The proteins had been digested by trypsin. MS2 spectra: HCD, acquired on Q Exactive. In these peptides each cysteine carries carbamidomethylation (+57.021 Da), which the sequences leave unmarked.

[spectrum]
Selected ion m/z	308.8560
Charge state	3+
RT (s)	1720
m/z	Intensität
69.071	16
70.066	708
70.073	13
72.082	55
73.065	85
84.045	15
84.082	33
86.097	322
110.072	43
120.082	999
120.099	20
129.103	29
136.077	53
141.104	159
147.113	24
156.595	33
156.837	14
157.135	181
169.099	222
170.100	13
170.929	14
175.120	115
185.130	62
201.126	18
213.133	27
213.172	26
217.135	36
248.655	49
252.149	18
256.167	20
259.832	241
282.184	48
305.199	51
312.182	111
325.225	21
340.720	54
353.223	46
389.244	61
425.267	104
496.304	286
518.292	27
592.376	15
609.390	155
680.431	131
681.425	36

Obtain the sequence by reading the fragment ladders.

With m/z 308.8560 and charge 3+, the precursor has a neutral mass of 923.546 Da.

y ladder (C-terminus first), start = water + proton (19.018):
y1 175.120: +156.102 = R
y2 312.182: +137.062 = H
y3 425.267: +113.085 = L/I
y4 496.304: +71.037 = A
y5 609.390: +113.086 = L/I
y6 680.431: +71.041 = A
Between the last y ion and the whole peptide (MH+): 244.12 = a gap (could be F + P, or L/I + M, in either order)

Together the steps give (244.12 Da)ALALHR, with each open stretch written as its mass. Read L as L or I.

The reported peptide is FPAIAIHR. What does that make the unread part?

Gap 244.12 -> FP (244.121)
Total: 923.534 Da calculated, 923.546 Da from the precursor.

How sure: 0.99
Labelled peaks:
120.08: Imm-F
70.07: Imm-P
86.10: Imm-L/I
496.30: y4
259.83: y7^3
169.10: int(PA)
157.14: int(AI-CO)
141.10: int(PA-CO)
609.39: y5
680.43: y6
175.12: y1
312.18: y2
425.27: y3
185.13: int(AI)
389.24: y7^2
340.72: y6^2
305.20: y5^2
248.66: y4^2
282.18: int(PAI)
353.22: int(PAIA)
110.07: Imm-H
217.14: a2
156.60: y2^2
213.13: y3^2
256.17: int(AIA)
170.10: int(PA) 13C